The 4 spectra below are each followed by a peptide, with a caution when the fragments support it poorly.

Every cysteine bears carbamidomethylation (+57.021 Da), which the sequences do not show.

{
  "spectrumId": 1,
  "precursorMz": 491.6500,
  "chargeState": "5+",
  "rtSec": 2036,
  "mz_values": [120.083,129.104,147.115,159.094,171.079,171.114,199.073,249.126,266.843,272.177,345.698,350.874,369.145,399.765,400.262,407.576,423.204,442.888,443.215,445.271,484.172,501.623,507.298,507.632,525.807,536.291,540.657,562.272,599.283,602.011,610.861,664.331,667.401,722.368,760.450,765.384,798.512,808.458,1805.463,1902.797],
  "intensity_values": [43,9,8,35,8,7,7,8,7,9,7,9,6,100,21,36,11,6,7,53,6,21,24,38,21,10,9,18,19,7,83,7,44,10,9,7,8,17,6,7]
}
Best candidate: ESSTDDSNVWIGLHDPKKNRR [0.90]
Calculated mass: 2453.2047 Da; Source protein: Lithostathine-1-beta (REG1B, P48304); Order not fixed by the main ion series: E1-V9, G12-L13, H14-D15, P16-K18, N19-R21
Identified fragments: y3 = 445.271, y6 = 798.512, y6++ = 399.765, y6+++ = 266.843, y8++ = 525.807, y8+++ = 350.874, y10++ = 610.861, y10+++ = 407.576, y11++ = 667.401, y12++ = 760.450, y12+++ = 507.298, b2-H2O = 199.073, IG internal = 171.114, GLHD internal = 423.204, imm W = 159.094, y12+++ iso1 = 507.632

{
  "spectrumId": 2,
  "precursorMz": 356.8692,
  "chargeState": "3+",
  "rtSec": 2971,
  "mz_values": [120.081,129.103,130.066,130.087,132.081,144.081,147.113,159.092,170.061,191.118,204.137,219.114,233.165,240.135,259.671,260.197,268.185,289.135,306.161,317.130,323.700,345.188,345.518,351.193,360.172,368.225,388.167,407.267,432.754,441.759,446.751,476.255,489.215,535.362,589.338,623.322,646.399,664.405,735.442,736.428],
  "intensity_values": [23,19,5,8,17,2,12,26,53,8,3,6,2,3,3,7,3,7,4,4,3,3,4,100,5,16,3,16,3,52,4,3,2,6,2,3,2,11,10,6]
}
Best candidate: WFAEKFLK [0.99]
Calculated mass: 1067.5804 Da; Source protein: TP53-regulated inhibitor of apoptosis 1 (TRIAP1, O43715); Order not fixed by the main ion series: none
Identified fragments: y1 = 147.113, y2 = 260.197, y3 = 407.267, y3++ = 204.137, y4 = 535.362, y4++ = 268.185, y5 = 664.405, y6 = 735.442, y6++ = 368.225, y7++ = 441.759, y1-H2O = 129.103, y1-NH3 = 130.087, y4-NH3++ = 259.671, y5-H2O = 646.399, y5-H2O++ = 323.700, y7-H2O++ = 432.754, a2 = 306.161, prec-NH3+++ = 351.193, FA-CO internal = 191.118, FA internal = 219.114, FAEK internal = 476.255, imm F = 120.081, imm W = 159.092

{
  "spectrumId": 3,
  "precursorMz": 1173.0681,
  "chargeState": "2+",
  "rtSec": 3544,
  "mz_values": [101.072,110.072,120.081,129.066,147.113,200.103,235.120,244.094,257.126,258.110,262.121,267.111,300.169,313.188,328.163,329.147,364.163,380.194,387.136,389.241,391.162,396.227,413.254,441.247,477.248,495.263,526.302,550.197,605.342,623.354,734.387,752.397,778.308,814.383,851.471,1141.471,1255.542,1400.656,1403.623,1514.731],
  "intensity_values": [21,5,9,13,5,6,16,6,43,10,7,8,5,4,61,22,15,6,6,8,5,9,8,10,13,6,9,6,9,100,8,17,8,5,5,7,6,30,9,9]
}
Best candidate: GAQAIFN[+0.9840]ELPCEYVEPHELK [0.90]; else GAQAIFNELPCEYVEPHELK with an M+1 precursor [0.05]
Either deamidation, or the instrument picked a heavier isotope.
Calculated mass: 2344.1045 Da; Source protein: Alpha-aminoadipic semialdehyde synthase, mitochondrial (AASS, Q9UDR5); Order not fixed by the main ion series: G1-A2, F6-L9, P10-Y13, E18-L19
Identified fragments, taking the likeliest candidate: y1 = 147.113, y3 = 389.241, y4 = 526.302, y5 = 623.354, y6 = 752.397, y7 = 851.471, y11 = 1400.656, b2 = 129.066, b3 = 257.126, b4 = 328.163, b5 = 441.247, y5-H2O = 605.342, y6-H2O = 734.387, b8-H2O = 814.383, a2 = 101.072, a4 = 300.169, a5 = 413.254, AQ internal = 200.103, PH internal = 235.120, HE internal = 267.111, QAI internal = 313.188, EPH internal = 364.163, HEL internal = 380.194, PCE internal = 387.136, PHEL internal = 477.248, PCEY internal = 550.197, PCEYVE internal = 778.308, imm H = 110.072, imm F = 120.081

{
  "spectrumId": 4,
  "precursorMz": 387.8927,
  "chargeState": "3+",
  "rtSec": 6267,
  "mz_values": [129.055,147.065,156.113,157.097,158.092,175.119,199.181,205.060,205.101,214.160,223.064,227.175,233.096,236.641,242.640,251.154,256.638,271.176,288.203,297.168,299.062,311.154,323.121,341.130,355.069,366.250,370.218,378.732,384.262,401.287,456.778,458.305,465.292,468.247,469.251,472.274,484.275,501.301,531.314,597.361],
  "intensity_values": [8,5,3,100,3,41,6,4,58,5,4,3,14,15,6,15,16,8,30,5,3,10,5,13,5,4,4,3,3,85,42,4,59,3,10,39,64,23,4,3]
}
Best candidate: TMRRNTILR with an M+1 precursor [0.80]
Identified fragments: y1 = 175.119, y2 = 288.203, y3 = 401.287, b2 = 233.096, y1-NH3 = 158.092, y2-NH3 = 271.176, y3-NH3 = 384.262, a2 = 205.101

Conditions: Sample organism: Homo sapiens. Peptides were produced with trypsin as the protease. Fragmentation by HCD.